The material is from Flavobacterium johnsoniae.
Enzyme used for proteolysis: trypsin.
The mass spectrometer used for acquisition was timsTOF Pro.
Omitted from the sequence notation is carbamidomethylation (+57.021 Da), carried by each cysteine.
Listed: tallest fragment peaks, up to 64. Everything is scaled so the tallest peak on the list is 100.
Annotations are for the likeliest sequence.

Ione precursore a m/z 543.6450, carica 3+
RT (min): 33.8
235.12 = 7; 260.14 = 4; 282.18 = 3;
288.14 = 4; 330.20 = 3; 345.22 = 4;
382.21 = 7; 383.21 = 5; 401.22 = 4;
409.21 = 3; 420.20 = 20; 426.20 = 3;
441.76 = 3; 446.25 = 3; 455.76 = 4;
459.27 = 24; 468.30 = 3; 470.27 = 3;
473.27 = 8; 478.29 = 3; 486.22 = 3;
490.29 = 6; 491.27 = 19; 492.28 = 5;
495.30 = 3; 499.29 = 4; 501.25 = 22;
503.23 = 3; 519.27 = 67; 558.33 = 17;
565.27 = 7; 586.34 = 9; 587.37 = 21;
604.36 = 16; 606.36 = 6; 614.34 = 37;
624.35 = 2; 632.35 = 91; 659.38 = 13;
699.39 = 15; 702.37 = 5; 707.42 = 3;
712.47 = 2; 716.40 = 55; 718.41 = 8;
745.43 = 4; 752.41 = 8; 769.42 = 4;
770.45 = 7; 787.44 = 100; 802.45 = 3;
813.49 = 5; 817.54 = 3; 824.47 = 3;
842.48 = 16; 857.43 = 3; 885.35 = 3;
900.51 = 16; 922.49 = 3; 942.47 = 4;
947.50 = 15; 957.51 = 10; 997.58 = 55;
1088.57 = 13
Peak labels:
235.12: b2
260.14: b5²⁺
288.14: b3-H2O
330.20: y6²⁺
345.22: y3
420.20: b4
441.76: y9-H2O²⁺
459.27: y4
490.29: y10-H2O²⁺
495.30: int PANVI
499.29: y10²⁺
501.25: b5-H2O
519.27: b5
558.33: y5
604.36: a6
614.34: b6-H2O
632.35: b6
659.38: y6
716.40: y7
769.42: y8-H2O
787.44: y8
842.48: b8
997.58: y10
Call: HPANVIPIAGTVNVAR, probability 99%
Modifications: none | Formula: C72H121N23O20 | Precursor mass error: -1.6 ppm | Matched intensity: 69% | Measured neutral mass: 1627.913 Da | Residues the ladder does not order: H1-P2, A3-N4, P7-I8, V14-R16